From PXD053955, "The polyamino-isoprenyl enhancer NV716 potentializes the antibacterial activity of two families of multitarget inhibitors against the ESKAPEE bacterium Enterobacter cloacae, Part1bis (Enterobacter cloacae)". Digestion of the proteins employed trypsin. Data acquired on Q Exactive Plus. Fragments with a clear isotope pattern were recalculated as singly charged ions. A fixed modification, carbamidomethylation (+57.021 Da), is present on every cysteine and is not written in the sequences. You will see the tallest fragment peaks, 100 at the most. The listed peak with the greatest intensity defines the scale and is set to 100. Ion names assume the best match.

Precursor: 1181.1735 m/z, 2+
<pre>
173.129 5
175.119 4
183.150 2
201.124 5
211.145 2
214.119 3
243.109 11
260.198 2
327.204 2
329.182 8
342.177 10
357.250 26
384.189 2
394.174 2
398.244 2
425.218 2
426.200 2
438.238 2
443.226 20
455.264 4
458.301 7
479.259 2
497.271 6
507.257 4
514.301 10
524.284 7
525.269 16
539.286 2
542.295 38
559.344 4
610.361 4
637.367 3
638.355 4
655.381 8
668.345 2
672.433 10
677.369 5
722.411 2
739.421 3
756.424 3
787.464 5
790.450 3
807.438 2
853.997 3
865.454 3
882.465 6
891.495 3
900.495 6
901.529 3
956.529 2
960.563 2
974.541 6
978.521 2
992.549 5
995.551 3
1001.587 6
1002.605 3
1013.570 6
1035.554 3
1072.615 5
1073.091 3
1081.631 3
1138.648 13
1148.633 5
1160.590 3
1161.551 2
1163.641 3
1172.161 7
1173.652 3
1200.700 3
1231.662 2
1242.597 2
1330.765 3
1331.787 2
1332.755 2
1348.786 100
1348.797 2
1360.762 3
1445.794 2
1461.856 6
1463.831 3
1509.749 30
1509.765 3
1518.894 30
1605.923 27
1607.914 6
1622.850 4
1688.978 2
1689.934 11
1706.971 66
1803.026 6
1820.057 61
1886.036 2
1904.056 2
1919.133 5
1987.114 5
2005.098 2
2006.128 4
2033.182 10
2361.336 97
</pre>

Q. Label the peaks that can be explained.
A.
ion	m/z
y2	260.198
y3	357.250
y4	458.301
y5	559.344
y6	672.433
y7	787.464
y9	1001.587
y10	1138.648
y12	1348.786
y13	1461.856
y14	1518.894
y15	1605.923
y16	1706.971
y16++	853.997
y17	1820.057
y18	1919.133
y19	2033.182
b2	201.124
b3	329.182
b4	443.226
b5	542.295
b6	655.381
b7	756.424
b9	900.495
b10	1013.570
b13	1360.762
b16	1689.934
b17	1803.026
b18	1904.056
b19	2005.098
y12-H2O	1330.765
y16-H2O	1688.978
y17-H2O++	901.529
y20-NH3++	1072.615
b4-H2O	425.218
b4-NH3	426.200
b5-H2O	524.284
b5-NH3	525.269
b6-H2O	637.367
b6-NH3	638.355
b9-H2O	882.465
b10-H2O	995.551
b14-H2O++	722.411
b18-H2O	1886.036
b19-H2O	1987.114
a2	173.129
a5	514.301
precursor-H2O++	1172.161
precursor	2361.336
int(LP-CO)	183.150
int(LP)	211.145
int(NV)	214.119
int(QN)	243.109
int(NVI)	327.204
int(QNV)	342.177
int(IQNV)	455.264

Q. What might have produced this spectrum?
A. SIQNVITSGLPLHTLDLTTPLK [very strong]

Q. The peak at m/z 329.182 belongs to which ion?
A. m/z: 329.182 | Ion: b3 | Description: the first 3 residues (SIQ), charge 1+

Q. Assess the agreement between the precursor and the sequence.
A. Error in ppm: +0.4 (calculated m/z 1181.1730).

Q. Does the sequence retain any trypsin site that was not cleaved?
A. Missed sites: 0.

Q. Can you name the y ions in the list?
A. y2, y3, y4, y5, y6, y7, y9, y10, y12, y13, y14, y15, y16, y17, y18 and y19.